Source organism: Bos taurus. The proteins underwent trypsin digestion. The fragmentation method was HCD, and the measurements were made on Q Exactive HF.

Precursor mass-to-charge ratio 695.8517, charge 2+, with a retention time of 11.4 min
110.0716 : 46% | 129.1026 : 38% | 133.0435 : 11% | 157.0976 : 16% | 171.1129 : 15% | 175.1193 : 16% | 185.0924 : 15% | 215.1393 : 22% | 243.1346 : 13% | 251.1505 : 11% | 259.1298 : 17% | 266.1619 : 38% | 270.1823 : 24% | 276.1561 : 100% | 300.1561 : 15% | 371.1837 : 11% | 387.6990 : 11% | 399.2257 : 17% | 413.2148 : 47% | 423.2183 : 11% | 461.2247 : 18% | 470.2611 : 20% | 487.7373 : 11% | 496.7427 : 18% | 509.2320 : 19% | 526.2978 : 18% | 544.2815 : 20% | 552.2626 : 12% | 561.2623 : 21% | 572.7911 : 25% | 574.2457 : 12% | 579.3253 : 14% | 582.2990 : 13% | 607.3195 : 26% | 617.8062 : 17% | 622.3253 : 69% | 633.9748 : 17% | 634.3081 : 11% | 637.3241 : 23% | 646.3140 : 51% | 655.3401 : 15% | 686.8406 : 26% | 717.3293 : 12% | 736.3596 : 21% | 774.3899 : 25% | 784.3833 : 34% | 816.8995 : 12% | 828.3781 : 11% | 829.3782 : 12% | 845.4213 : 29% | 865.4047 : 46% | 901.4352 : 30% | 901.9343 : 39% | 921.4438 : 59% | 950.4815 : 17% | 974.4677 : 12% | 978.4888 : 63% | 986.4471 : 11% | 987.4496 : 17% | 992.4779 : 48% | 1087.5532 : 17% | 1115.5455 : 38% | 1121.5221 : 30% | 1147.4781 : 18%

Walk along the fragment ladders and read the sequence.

The precursor has m/z 695.8517 and charge 2+, which gives a neutral mass of 1389.689 Da.

y ions: C-terminus first, starting mass water plus a proton (19.018):
y2 276.1561: +257.1383 = tentatively E + K, or R + T, order unknown
y3 413.2148: +137.0587 = H
y4 526.2978: +113.0830 = L/I
y5 655.3401: +129.0423 = E
y6 784.3833: +129.0432 = E
y7 921.4438: +137.0605 = H
y8 992.4779: +71.0341 = A
y9 1121.5221: +129.0442 = E
Last y ion to MH+: 269.17 = tentatively L/I + R, order unknown

b series, read from the N-terminus, beginning at a proton (1.007):
b 157.0976: +156.0903 = tentatively R, or G + V, order unknown
b 270.1823: +113.0847 = L/I
b 399.2257: +129.0434 = E
b 470.2611: +71.0354 = A
b 607.3195: +137.0584 = H
b 736.3596: +129.0401 = E
b 865.4047: +129.0451 = E
b 978.4888: +113.0841 = L/I
b 1115.5455: +137.0567 = H
The whole peptide (MH+ - H2O) lies 257.14 above the last b ion, matching tentatively E + K, or R + T, order unknown

Sequence with mass gaps: <gap 156.0903>LEAHEELH<gap 257.1383>. I and L are not distinguished.

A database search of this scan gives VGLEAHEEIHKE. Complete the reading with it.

VG accounts for the 156.0903 gap (calc. 156.090).
KE accounts for the 257.1383 gap (calc. 257.138).
The whole peptide comes to 1389.689 Da, against 1389.689 measured.

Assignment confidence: near certain
Labelled peaks: imm. H = 110.0716; a2 = 129.1026; b2 = 157.0976; internal GL = 171.1129; internal LE-CO = 215.1393; internal LE = 243.1346; internal IH = 251.1505; y2-NH3 = 259.1298; internal HK = 266.1619; b3 = 270.1823; y2 = 276.1561; internal GLE = 300.1561; b4 = 399.2257; y3 = 413.2148; y7^2 = 461.2247; b5 = 470.2611; y8-H2O^2 = 487.7373; y8^2 = 496.7427; internal HEEI = 509.2320; y4 = 526.2978; y9-H2O^2 = 552.2626; y9^2 = 561.2623; a6 = 579.3253; b6 = 607.3195; y10^2 = 617.8062; b11^2 = 622.3253; y5-H2O = 637.3241; y11^2 = 646.3140; y5 = 655.3401; precursor-H2O^2 = 686.8406; b7 = 736.3596; y6 = 784.3833; b8 = 865.4047; y7 = 921.4438; y8-H2O = 974.4677; b9 = 978.4888; y8 = 992.4779; a10 = 1087.5532; b10 = 1115.5455; y9 = 1121.5221